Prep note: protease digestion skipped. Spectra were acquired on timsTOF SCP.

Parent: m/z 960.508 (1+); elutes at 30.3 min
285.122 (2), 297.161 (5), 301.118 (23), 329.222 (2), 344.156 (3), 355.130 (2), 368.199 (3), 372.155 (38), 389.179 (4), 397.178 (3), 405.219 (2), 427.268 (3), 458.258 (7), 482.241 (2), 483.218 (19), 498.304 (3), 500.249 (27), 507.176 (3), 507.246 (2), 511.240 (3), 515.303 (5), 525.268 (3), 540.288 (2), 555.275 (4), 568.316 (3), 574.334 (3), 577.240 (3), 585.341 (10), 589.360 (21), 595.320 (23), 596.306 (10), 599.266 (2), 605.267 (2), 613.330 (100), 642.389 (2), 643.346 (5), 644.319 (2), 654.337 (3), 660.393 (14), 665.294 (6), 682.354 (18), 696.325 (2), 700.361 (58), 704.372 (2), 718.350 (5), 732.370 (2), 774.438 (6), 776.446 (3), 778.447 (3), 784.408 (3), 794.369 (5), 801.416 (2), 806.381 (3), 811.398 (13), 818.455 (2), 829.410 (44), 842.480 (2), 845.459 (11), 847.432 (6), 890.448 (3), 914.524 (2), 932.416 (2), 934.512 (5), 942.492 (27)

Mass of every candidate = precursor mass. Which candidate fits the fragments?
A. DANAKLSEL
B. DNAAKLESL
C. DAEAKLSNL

Answer: A

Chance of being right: 99%
Annotation:
- b3, 301.118
- internal-KLS, 329.222
- a4, 344.156
- b4-17, 355.130
- b4, 372.155
- internal-NAKL, 427.268
- internal-KLSE, 458.258
- b5-18, 482.241
- b5-17, 483.218
- b5, 500.249
- a6, 585.341
- y5, 589.360
- b6-18, 595.320
- b6-17, 596.306
- b6, 613.330
- y6-18, 642.389
- y6, 660.393
- b7-18, 682.354
- b7, 700.361
- y7, 774.438
- a8, 801.416
- b8-18, 811.398
- b8, 829.410
- y8, 845.459
- precursor-18, 942.492